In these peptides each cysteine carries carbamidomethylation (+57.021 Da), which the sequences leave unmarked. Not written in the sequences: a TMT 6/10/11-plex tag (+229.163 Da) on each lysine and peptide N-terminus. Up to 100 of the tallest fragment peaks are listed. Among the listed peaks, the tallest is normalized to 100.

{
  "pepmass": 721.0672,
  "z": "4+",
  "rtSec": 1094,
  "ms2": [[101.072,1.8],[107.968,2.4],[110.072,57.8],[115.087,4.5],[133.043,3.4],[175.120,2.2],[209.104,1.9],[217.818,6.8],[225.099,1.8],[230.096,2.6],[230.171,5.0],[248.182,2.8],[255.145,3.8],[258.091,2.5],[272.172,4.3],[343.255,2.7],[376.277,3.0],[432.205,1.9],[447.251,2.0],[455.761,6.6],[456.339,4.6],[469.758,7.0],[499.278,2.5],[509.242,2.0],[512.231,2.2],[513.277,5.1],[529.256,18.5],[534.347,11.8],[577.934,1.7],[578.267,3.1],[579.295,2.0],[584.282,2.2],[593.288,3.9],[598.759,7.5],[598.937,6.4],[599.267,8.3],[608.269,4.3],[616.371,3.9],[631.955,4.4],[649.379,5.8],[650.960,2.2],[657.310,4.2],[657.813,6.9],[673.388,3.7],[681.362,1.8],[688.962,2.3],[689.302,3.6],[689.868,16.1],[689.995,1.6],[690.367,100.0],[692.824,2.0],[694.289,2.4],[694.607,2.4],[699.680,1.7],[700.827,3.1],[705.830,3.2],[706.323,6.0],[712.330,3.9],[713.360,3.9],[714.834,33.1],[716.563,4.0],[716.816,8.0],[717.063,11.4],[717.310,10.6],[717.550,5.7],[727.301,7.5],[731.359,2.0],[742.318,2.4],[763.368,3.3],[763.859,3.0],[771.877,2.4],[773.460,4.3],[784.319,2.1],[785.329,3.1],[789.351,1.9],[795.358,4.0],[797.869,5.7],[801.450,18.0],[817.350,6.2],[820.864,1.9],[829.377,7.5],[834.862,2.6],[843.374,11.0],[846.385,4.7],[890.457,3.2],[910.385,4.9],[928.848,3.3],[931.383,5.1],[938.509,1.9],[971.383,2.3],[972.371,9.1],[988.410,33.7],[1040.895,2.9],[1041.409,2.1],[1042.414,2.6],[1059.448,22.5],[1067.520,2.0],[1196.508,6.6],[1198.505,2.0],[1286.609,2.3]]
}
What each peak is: 110.07 imm. H, 988.41 y8, 714.83 b10²⁺, 1059.45 y9, 529.26 y4, 801.45 b5, 717.06 prec-NH3⁴⁺+i, 843.37 b12²⁺, 717.31 prec-NH3⁴⁺+2i, 972.37 y16²⁺, 716.82 prec-NH3⁴⁺, 727.30 y12²⁺, 598.76 y10²⁺, 469.76 b6²⁺, 657.81 b9²⁺, 1196.51 y10, 817.35 y6, 706.32 b10-NH3²⁺, 513.28 b7²⁺, 931.38 y7, 230.17 whole tag, 456.34 b2, 631.96 b14³⁺, 608.27 b13³⁺, 773.46 a5, 272.17 y2, 657.31 y5, 716.56 prec-H2O⁴⁺, 593.29 b8²⁺, 616.37 b3, 255.15 y2-NH3, 673.39 b4, 689.30 b16³⁺+i, 133.04 imm. C(cam), 763.37 b11²⁺, 928.85 y15²⁺, 705.83 b10-H2O²⁺, 1040.90 y17²⁺, 343.26 b1, 1042.41 y9-NH3, 834.86 b12-NH3²⁺, 230.10 int PC-CO, 258.09 int PC, 742.32 b17³⁺, 688.96 b16³⁺, 971.38 y8-NH3, 650.96 b15³⁺, 175.12 y1, 512.23 y4-NH3, 584.28 b8-H2O²⁺, 784.32 y13²⁺, 209.10 int HA, 938.51 b6, 432.21 y3, 225.10 int HS, 101.07 imm. Q
Proposed peptide: LLCGQHSCENPCHAGNCQPCPR (99%)
Modifications: only the fixed ones
Calculated mass: 2880.2298 Da
Backbone bonds with an ion: 21 of 21
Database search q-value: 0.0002
Protein's organism: Rattus norvegicus
Neutral mass: 2880.240 Da

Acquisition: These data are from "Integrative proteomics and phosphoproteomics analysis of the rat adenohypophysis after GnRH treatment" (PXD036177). Sample source (organism): Rattus norvegicus. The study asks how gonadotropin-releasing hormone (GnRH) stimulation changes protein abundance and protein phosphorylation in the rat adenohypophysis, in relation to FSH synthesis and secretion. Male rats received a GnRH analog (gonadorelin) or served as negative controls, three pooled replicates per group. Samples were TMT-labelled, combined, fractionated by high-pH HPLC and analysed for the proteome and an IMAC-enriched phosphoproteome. Recorded for this sample: material: adenohypophysis; multiplexed conditions: negative control and GnRH (gonadorelin) treated. Protease used: trypsin. Instrument: Q Exactive HF (fragmentation by HCD).